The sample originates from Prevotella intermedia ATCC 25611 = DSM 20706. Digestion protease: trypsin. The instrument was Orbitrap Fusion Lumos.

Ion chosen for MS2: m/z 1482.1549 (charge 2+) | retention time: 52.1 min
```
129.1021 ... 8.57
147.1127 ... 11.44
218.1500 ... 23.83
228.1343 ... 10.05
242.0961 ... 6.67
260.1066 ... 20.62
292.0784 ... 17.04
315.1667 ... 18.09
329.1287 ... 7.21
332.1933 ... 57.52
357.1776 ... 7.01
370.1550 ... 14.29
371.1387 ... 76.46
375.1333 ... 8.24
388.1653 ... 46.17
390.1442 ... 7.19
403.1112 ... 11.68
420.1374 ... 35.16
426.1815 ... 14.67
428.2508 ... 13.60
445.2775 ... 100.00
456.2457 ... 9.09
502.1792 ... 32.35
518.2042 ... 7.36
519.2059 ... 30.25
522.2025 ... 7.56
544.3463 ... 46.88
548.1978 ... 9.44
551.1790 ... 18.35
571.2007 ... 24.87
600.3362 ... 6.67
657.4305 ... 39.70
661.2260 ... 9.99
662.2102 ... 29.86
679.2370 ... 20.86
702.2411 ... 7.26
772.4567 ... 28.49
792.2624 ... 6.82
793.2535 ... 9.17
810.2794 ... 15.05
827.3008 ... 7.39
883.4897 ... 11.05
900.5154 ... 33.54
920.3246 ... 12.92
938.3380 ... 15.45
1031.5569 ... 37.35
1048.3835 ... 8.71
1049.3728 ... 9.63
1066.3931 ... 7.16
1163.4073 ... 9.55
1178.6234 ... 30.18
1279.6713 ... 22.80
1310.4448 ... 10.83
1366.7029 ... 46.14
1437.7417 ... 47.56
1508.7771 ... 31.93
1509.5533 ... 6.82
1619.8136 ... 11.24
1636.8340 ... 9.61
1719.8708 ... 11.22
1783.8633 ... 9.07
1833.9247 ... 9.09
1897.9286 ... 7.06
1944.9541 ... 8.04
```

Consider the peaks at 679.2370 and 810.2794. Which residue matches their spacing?
The gap is 131.0424, which matches methionine (M), residue mass 131.0405.

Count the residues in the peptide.
The peptide is 25 residues long.

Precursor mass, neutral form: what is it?
2962.295 Da, where the mass equals 2 times (m/z − 1.00728).

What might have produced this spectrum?
QMQMC(+57.02)MQQNM(+15.99)QAASTFMQDLVLNAK
Match probability: 0.99

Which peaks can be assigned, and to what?
ion	m/z
y1-H2O	129.1021
y1	147.1127
y2	218.1500
int. LN	228.1343
b2-H2O	242.0961
b2	260.1066
int. MC(+57.02)	292.0784
y3-NH3	315.1667
y3	332.1933
int. QDL	357.1776
b3-H2O	370.1550
b3-NH3	371.1387
int. MQD	375.1333
b3	388.1653
int. QNM(+15.99)	390.1442
int. QMC(+57.02)	420.1374
y4-NH3	428.2508
y4	445.2775
int. QDLV	456.2457
b4-NH3	502.1792
int. QQNM(+15.99)	518.2042
b4	519.2059
int. FMQD	522.2025
y5	544.3463
int. C(+57.02)MQQ	548.1978
int. MQMC(+57.02)	551.1790
y6	657.4305
b5-H2O	661.2260
b5-NH3	662.2102
b5	679.2370
y7	772.4567
b6-H2O	792.2624
b6-NH3	793.2535
b6	810.2794
y8-NH3	883.4897
y8	900.5154
b7-H2O	920.3246
b7	938.3380
y9	1031.5569
b8-H2O	1048.3835
b8-NH3	1049.3728
b8	1066.3931
b9-NH3	1163.4073
y10	1178.6234
y11	1279.6713
b10-NH3	1310.4448
y12	1366.7029
y13	1437.7417
y14	1508.7771
b12-NH3	1509.5533
y15-NH3	1619.8136
y15	1636.8340
y16-CH4SO	1719.8708
y16	1783.8633
y17-CH4SO	1833.9247
y17	1897.9286

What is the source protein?
Peptidylprolyl isomerase (CUC04_10135, A0A2G9ID54), residues 682 to 706 (other genes whose proteins hold it: 11).

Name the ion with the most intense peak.
The peak at m/z 445.2775 is the ion y4, which here means the last 4 residues (LNAK), charge 1+.

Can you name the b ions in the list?
b2, b3, b4, b5, b6, b7 and b8.

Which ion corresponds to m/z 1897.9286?
m/z 1897.9286 is labelled y17, which refers to the last 17 residues (NMQAASTFMQDLVLNAK), charge 1+.